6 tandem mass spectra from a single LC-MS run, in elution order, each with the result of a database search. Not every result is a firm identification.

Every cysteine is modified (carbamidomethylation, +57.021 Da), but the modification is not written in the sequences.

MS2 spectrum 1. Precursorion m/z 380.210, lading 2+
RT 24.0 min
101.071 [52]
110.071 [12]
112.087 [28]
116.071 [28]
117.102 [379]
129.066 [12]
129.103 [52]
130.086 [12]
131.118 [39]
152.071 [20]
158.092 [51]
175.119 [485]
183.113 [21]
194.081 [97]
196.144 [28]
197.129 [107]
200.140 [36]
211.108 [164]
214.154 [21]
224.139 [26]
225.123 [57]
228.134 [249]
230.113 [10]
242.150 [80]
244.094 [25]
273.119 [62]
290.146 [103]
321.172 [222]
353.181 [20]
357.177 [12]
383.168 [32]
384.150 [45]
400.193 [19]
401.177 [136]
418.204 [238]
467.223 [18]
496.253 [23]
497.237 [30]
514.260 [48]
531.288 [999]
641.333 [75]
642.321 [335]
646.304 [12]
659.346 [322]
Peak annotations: no assignments
Ranked matches: no confident match

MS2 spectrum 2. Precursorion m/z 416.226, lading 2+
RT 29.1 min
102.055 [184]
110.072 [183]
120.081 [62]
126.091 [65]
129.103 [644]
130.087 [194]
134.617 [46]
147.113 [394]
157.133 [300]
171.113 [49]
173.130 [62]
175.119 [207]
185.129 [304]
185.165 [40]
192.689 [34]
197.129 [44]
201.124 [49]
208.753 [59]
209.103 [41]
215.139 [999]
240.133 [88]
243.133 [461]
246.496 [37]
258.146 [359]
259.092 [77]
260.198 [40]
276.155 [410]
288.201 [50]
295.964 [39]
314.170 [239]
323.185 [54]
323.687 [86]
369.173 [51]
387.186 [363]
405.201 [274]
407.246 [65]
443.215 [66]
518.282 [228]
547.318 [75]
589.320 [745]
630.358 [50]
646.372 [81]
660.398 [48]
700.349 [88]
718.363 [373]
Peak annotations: 102.055 is immonium E, 129.103 is y_1-H2O+, 130.087 is y_1-NH3+, 147.113 is y_1+, 157.133 is int(AL-CO), 185.129 is int(AL), 215.139 is a_2+, 243.133 is b_2+, 258.146 is y_2-H2O+, 259.092 is int(EE), 276.155 is y_2+, 314.170 is b_3+, 387.186 is y_3-H2O+, 405.201 is y_3+, 443.215 is int(EALE), 518.282 is y_4+, 589.320 is y_5+, 700.349 is y_6-H2O+, 718.363 is y_6+
Ranked matches:
- LEALEEK | high, 95%
PTMs: none | Share of listed intensity explained: 80% | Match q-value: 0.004

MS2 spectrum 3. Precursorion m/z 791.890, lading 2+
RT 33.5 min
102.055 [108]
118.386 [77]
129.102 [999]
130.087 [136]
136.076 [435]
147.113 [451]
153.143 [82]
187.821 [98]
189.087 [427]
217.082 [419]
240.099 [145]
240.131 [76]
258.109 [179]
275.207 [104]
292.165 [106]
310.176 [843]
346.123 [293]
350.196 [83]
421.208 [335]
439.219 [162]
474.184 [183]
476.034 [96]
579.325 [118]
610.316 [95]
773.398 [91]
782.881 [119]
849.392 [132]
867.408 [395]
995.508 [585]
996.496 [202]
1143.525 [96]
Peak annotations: no assignments
Ranked matches: unassigned
Several fragments fit a peptide of similar m/z: SEEQLKEEGIEYK, 2+, precursor 791.39. Ions: 147.113 is y_1+, 217.082 is b_2+, 310.176 is y_2+, 346.123 is b_3+, 439.219 is y_3+, 474.184 is b_4+, 867.408 is y_7+, 995.508 is y_8+

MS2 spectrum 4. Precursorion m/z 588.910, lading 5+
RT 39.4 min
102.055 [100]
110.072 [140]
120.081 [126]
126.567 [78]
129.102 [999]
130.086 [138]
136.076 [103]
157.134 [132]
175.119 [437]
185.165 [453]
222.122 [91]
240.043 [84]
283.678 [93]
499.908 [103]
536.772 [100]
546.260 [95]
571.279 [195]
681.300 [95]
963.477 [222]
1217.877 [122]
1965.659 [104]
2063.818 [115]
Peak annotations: no assignments
Ranked matches: unidentified

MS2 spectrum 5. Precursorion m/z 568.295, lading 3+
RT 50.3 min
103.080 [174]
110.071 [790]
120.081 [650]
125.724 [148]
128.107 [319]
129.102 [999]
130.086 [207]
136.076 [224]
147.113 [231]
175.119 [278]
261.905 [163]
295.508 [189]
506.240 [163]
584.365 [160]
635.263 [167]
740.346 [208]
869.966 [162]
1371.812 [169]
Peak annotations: no assignments
Ranked matches: no reliable match

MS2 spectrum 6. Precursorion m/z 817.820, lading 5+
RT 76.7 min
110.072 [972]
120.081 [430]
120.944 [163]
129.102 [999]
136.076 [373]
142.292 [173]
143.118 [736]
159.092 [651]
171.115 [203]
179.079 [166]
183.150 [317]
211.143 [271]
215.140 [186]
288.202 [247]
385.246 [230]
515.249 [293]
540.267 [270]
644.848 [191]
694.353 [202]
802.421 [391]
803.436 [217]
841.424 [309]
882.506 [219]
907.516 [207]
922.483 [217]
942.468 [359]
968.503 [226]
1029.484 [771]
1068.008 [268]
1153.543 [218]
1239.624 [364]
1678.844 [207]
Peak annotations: no assignments
Ranked matches: none found

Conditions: Sample origin: Homo sapiens. Sample details: run type: fraction series; material: kidney cortex biopsy, pooled; fraction: gel slice 13. For digestion, trypsin was used. The spectra were recorded on Q Exactive HF.